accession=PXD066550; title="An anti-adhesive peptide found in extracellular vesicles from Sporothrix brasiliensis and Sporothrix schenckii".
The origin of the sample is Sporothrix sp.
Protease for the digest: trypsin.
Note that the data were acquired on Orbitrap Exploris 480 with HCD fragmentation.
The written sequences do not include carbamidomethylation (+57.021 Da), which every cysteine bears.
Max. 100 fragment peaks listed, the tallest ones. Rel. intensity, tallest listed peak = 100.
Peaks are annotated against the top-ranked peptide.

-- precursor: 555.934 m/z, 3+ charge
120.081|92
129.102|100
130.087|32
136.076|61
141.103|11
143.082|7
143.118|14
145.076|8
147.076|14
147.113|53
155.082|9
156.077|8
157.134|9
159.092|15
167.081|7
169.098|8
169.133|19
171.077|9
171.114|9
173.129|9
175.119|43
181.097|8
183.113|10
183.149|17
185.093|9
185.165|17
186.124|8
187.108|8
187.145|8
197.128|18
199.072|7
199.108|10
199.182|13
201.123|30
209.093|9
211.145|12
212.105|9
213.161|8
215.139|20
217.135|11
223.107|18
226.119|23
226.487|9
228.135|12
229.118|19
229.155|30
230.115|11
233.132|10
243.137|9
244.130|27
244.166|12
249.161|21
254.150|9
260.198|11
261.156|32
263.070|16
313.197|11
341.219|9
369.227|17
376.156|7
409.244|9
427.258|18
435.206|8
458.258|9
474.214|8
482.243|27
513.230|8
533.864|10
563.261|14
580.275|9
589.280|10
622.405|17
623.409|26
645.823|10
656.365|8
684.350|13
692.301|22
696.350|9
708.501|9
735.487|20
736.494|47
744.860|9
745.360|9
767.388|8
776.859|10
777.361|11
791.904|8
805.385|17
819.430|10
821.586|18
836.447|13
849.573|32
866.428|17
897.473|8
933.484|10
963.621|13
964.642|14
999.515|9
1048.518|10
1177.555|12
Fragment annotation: 175.119 is y1; 201.123 is a2; 229.118 is b2; 376.156 is b3; 435.206 is y3; 563.261 is y4; 580.275 is y9-H2O^2; 589.280 is y9^2; 645.823 is y10^2; 692.301 is y5; 744.860 is y12-CH4SO^2; 745.360 is y12-CH4SO^2 13C; 776.859 is y12^2; 777.361 is y12^2 13C; 805.385 is y6; 933.484 is y7; 1048.518 is y8; 1177.555 is y9
Candidates, best first:
- LDM(+15.99)IEDKLEQMER - 90%
PTMs: oxidation on M3
Elemental formula: C68H116N18O26S2
Theoretical neutral mass: 1664.7750 Da
Cleavages seen: 11 of 12
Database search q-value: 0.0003